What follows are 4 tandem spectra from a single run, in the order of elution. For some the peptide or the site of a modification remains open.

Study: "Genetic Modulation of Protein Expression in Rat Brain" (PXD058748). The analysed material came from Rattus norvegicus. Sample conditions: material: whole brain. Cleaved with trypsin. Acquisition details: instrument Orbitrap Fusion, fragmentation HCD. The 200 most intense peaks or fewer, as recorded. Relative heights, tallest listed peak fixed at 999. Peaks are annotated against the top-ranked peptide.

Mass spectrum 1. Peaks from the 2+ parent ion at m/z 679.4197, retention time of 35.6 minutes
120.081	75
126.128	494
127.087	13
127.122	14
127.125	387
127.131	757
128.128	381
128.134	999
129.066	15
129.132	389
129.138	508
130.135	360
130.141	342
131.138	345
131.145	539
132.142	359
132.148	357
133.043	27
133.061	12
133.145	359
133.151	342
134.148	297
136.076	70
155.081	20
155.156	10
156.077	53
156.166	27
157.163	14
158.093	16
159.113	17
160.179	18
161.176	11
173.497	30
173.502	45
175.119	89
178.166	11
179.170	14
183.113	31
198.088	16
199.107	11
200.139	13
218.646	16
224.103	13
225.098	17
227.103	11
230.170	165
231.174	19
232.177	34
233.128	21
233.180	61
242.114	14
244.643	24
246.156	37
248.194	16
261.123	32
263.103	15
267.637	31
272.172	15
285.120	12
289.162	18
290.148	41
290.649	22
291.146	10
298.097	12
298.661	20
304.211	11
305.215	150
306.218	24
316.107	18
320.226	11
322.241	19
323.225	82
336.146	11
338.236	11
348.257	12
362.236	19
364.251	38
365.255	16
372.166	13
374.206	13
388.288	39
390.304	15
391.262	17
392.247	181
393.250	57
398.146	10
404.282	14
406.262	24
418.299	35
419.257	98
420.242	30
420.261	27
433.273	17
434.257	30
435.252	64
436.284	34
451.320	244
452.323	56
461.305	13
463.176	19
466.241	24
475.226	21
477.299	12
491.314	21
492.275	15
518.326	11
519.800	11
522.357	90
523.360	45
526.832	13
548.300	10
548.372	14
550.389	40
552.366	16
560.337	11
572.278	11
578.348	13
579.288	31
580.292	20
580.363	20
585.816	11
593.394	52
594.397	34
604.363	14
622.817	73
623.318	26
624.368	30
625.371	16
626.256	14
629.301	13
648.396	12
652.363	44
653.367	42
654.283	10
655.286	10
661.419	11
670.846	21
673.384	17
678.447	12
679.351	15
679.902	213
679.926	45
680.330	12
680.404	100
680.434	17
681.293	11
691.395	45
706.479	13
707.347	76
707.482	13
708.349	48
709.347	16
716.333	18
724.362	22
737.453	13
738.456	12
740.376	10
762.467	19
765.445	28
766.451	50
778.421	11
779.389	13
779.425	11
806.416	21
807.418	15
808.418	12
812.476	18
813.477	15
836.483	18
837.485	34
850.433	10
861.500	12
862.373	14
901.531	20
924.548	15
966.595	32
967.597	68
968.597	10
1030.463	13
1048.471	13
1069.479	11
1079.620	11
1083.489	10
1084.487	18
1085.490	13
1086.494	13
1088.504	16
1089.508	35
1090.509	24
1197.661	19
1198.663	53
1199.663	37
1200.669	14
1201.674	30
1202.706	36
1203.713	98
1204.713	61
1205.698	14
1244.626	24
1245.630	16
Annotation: 126.128: reporter ion | 127.122: reporter ion | 127.125: reporter ion | 127.131: reporter ion | 128.128: reporter ion | 128.134: reporter ion | 129.132: reporter ion | 129.138: reporter ion | 130.135: reporter ion | 130.141: reporter ion | 131.138: reporter ion | 131.145: reporter ion | 132.142: reporter ion | 132.148: reporter ion | 133.145: reporter ion | 133.151: reporter ion | 134.148: reporter ion | 305.215: whole tag | 306.218: whole tag isotope | 364.251: a1 | 365.255: a1 isotope | 392.247: b1 | 393.250: b1 isotope | 451.320: y1 | 452.323: y1 isotope | 522.357: y2 | 523.360: y2 isotope | 593.394: y3 | 594.397: y3 isotope | 624.368: a3 | 625.371: a3 isotope | 652.363: b3 | 706.479: y4 | 737.453: a4 | 738.456: a4 isotope | 765.445: b4 | 836.483: b5 | 966.595: y6
Top hit: [TMTpro]-SM[Oxidation]LLAAK[TMTpro]
Chance of being right: 0.45

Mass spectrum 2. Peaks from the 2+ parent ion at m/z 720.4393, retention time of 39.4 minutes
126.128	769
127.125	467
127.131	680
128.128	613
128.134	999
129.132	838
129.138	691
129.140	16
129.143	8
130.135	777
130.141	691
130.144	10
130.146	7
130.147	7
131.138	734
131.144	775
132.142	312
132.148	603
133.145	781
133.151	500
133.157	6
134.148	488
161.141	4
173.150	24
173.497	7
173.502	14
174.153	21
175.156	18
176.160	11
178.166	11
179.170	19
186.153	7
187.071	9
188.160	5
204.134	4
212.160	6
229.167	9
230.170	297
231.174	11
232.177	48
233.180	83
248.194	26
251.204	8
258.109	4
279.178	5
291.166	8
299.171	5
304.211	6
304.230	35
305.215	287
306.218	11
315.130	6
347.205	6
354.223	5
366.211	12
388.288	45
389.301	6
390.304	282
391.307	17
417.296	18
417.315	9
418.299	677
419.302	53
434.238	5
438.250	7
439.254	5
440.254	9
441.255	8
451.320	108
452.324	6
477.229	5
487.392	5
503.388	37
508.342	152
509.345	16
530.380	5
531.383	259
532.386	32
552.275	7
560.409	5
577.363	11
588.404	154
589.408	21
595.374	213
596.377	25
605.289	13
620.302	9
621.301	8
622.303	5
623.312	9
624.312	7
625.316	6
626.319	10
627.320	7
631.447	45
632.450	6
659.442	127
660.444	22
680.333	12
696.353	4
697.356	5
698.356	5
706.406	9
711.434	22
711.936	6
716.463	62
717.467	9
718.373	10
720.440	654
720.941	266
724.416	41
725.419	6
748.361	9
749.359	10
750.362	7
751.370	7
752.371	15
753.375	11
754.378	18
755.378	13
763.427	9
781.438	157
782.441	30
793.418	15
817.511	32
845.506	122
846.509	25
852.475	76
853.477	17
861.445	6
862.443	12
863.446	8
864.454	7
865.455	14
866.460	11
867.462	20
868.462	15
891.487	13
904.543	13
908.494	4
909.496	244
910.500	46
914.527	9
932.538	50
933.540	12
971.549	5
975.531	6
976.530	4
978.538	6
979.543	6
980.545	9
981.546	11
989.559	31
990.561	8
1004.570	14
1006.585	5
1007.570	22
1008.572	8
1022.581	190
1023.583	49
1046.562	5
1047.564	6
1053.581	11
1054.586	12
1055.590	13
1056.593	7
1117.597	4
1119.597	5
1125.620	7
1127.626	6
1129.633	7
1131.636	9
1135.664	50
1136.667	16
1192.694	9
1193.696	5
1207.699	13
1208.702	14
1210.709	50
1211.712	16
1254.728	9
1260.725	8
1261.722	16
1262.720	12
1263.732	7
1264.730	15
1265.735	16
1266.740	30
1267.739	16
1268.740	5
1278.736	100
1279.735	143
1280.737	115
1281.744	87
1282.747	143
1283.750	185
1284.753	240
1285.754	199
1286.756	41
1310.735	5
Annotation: 126.128: reporter ion | 127.125: reporter ion | 127.131: reporter ion | 128.128: reporter ion | 128.134: reporter ion | 129.132: reporter ion | 129.138: reporter ion | 129.140: reporter ion | 129.143: reporter ion | 130.135: reporter ion | 130.141: reporter ion | 130.144: reporter ion | 130.146: reporter ion | 130.147: reporter ion | 131.138: reporter ion | 131.144: reporter ion | 132.142: reporter ion | 132.148: reporter ion | 133.145: reporter ion | 133.151: reporter ion | 133.157: reporter ion | 134.148: reporter ion | 187.071: int. DA | 305.215: whole tag | 306.218: whole tag isotope | 315.130: int. QDA | 390.304: a1 | 391.307: a1 isotope | 418.299: b1 | 419.302: b1 isotope | 451.320: y1 | 452.324: y1 isotope | 503.388: a2 | 508.342: y2 | 509.345: y2 isotope | 531.383: b2 | 532.386: b2 isotope | 577.363: y3-H2O | 595.374: y3 | 596.377: y3 isotope | 631.447: a3 | 632.450: a3 isotope | 659.442: b3 | 660.444: b3 isotope | 711.434: precursor-H2O²⁺ | 711.936: precursor-H2O²⁺ isotope | 720.440: precursor²⁺ | 720.941: precursor²⁺ isotope | 763.427: y5-H2O | 781.438: y5 | 782.441: y5 isotope | 817.511: a5 | 845.506: b5 | 846.509: b5 isotope | 891.487: y6-H2O | 904.543: a6 | 909.496: y6 | 910.500: y6 isotope | 914.527: b6-H2O | 932.538: b6 | 933.540: b6 isotope | 971.549: b7-H2O | 989.559: b7 | 990.561: b7 isotope | 1004.570: y7-H2O | 1022.581: y7 | 1023.583: y7 isotope
Top hit: [TMTpro]-ILQDASGK[TMTpro]
Chance of being right: 0.75

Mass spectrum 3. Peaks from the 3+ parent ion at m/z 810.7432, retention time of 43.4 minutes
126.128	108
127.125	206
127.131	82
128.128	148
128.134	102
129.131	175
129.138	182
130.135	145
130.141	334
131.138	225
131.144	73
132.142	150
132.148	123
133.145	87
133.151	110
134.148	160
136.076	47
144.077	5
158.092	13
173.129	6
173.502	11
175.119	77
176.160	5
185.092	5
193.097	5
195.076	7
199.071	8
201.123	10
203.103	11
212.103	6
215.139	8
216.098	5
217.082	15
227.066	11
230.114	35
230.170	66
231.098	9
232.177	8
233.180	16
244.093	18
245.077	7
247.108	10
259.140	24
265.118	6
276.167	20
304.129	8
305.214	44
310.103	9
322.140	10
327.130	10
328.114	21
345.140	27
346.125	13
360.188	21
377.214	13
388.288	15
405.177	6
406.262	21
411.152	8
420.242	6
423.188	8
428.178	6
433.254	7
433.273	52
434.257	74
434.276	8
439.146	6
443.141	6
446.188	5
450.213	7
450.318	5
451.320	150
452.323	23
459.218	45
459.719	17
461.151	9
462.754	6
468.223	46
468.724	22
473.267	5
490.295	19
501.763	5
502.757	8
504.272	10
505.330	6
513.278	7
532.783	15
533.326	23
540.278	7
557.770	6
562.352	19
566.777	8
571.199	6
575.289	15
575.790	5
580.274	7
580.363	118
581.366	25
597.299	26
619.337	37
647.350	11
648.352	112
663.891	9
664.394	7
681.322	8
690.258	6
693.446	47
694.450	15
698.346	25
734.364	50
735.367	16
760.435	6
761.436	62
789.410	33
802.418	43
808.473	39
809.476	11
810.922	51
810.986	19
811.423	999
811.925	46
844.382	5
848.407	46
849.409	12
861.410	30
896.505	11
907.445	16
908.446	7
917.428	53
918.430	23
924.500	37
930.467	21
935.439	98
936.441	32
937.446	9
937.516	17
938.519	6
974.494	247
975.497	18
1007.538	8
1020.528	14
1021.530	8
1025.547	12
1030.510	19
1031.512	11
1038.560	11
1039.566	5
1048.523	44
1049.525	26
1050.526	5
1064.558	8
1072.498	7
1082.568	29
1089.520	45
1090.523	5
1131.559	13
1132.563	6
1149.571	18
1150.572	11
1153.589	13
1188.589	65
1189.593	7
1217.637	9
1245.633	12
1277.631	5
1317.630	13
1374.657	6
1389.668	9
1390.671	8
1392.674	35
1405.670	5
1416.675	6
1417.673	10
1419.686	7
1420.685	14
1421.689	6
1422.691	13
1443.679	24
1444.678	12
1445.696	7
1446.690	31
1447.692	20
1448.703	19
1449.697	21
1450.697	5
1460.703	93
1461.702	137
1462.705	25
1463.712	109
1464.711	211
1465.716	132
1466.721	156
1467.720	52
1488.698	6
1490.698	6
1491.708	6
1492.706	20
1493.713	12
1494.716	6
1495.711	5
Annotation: 126.128: reporter ion | 127.125: reporter ion | 127.131: reporter ion | 128.128: reporter ion | 128.134: reporter ion | 129.131: reporter ion | 129.138: reporter ion | 130.135: reporter ion | 130.141: reporter ion | 131.138: reporter ion | 131.144: reporter ion | 132.142: reporter ion | 132.148: reporter ion | 133.145: reporter ion | 133.151: reporter ion | 134.148: reporter ion | 305.214: whole tag | 327.130: int. TQD-H2O | 328.114: int. DTE-H2O | 345.140: int. TQD | 346.125: int. DTE | 433.273: b1 | 434.276: b1 isotope | 446.188: int. TQDT | 451.320: y1 | 452.323: y1 isotope | 461.151: int. DTED | 473.267: b2-NH3 | 490.295: b2 | 562.352: y2-H2O | 580.363: y2 | 581.366: y2 isotope | 619.337: b3 | 693.446: y3 | 694.450: y3 isotope | 734.364: b4 | 735.367: b4 isotope | 808.473: y4 | 809.476: y4 isotope | 848.407: b5 | 849.409: b5 isotope | 907.445: a6 | 908.446: a6 isotope | 917.428: b6-H2O | 918.430: b6-H2O isotope | 935.439: b6 | 936.441: b6 isotope | 937.446: b6 2nd isotope | 937.516: y5 | 938.519: y5 isotope | 1020.528: a7 | 1021.530: a7 isotope | 1030.510: b7-H2O | 1031.512: b7-H2O isotope | 1038.560: y6 | 1039.566: y6 isotope | 1048.523: b7 | 1049.525: b7 isotope | 1050.526: b7 2nd isotope | 1131.559: b8-H2O | 1132.563: b8-H2O isotope | 1149.571: b8 | 1150.572: b8 isotope | 1153.589: y7 | 1277.631: b9 | 1374.657: b10-H2O
Top hit: [TMTpro]-QGEDNSITQDTEDLEK[TMTpro]
Chance of being right: 0.99
Another precursor seems to contribute: [TMTpro]-EVDLYTGYTTR (2+), giving 175.119: y1 | 276.167: y2 | 377.214: y3 | 533.326: b2 | 540.278: y4 | 597.299: y5 | 648.352: b3 | 698.346: y6 | 761.436: b4 | 861.410: y7 | 924.500: b5 | 974.494: y8 | 1025.547: b6 | 1082.568: b7 | 1089.520: y9 | 1188.589: y10 | 1245.633: b8

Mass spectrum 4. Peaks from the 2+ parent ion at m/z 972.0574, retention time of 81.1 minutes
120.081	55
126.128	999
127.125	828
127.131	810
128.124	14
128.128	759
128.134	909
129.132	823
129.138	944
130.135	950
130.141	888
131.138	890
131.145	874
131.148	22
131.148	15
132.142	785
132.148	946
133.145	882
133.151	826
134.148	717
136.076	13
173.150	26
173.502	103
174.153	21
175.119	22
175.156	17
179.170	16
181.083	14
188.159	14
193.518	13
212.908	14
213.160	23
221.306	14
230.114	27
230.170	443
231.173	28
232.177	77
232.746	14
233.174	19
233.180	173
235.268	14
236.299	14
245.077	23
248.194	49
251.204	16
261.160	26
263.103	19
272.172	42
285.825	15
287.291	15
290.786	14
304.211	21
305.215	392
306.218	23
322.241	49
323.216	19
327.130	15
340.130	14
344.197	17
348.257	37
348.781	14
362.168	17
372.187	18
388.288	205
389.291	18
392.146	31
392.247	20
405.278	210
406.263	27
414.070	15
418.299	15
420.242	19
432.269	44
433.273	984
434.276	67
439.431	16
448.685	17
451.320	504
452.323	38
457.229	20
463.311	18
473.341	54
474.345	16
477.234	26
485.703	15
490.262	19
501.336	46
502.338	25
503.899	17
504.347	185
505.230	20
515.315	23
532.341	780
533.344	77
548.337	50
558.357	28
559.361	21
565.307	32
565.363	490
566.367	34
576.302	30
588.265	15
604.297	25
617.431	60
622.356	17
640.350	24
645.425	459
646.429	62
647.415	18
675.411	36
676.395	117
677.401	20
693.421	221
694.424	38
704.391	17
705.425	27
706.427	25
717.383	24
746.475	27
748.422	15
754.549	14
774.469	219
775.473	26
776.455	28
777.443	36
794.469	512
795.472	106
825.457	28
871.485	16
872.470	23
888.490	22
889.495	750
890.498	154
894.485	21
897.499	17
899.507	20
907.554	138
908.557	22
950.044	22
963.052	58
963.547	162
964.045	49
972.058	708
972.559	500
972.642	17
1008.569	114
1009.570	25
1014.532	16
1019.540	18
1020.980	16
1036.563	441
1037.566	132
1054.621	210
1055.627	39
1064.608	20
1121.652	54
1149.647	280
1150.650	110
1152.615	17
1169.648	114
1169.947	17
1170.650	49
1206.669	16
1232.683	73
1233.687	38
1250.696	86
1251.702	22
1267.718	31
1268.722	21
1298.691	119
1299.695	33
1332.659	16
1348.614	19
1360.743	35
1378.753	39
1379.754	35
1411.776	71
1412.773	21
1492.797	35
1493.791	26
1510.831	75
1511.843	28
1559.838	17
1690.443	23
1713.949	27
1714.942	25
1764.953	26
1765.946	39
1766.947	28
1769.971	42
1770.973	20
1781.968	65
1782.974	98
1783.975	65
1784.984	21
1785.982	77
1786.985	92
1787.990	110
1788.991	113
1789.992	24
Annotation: 120.081: imm(F) | 126.128: reporter ion | 127.125: reporter ion | 127.131: reporter ion | 128.124: reporter ion | 128.128: reporter ion | 128.134: reporter ion | 129.132: reporter ion | 129.138: reporter ion | 130.135: reporter ion | 130.141: reporter ion | 131.138: reporter ion | 131.145: reporter ion | 131.148: reporter ion | 131.148: reporter ion | 132.142: reporter ion | 132.148: reporter ion | 133.145: reporter ion | 133.151: reporter ion | 134.148: reporter ion | 213.160: int. VI | 230.114: int. TQ | 245.077: int. ED | 261.160: int. FI | 263.103: int. DF | 305.215: whole tag | 306.218: whole tag isotope | 392.146: int. EDF | 405.278: a1 | 433.273: b1 | 434.276: b1 isotope | 451.320: y1 | 452.323: y1 isotope | 457.229: int. VIED | 477.234: int. DFIT | 504.347: a2 | 505.230: int. IEDF | 515.315: b2-NH3 | 532.341: b2 | 533.344: b2 isotope | 548.337: y2-NH3 | 565.363: y2 | 566.367: y2 isotope | 617.431: a3 | 645.425: b3 | 646.429: b3 isotope | 675.411: y3-H2O | 676.395: y3-NH3 | 677.401: y3-NH3 isotope | 693.421: y3 | 694.424: y3 isotope | 746.475: a4 | 774.469: b4 | 775.473: b4 isotope | 776.455: y4-H2O | 777.443: y4-NH3 | 794.469: y4 | 795.472: y4 isotope | 871.485: b5-H2O | 872.470: b5-NH3 | 889.495: b5 | 890.498: b5 isotope | 907.554: y5 | 908.557: y5 isotope | 963.052: precursor-H2O²⁺ | 963.547: precursor-NH3²⁺ | 964.045: precursor-NH3²⁺ isotope | 972.058: precursor²⁺ | 972.559: precursor²⁺ isotope | 1008.569: a6 | 1009.570: a6 isotope | 1019.540: b6-NH3 | 1036.563: b6 | 1037.566: b6 isotope | 1054.621: y6 | 1055.627: y6 isotope | 1121.652: a7 | 1149.647: b7 | 1150.650: b7 isotope | 1152.615: y7-NH3 | 1169.648: y7 | 1170.650: y7 isotope | 1232.683: b8-H2O | 1233.687: b8-H2O isotope | 1250.696: b8 | 1251.702: b8 isotope | 1298.691: y8 | 1299.695: y8 isotope | 1360.743: b9-H2O | 1378.753: b9 | 1379.754: b9 isotope | 1411.776: y9 | 1412.773: y9 isotope | 1492.797: b10 | 1493.791: b10 isotope | 1510.831: y10 | 1511.843: y10 isotope
Top hit: [TMTpro]-QVIEDFITQNK[TMTpro]
Chance of being right: 0.99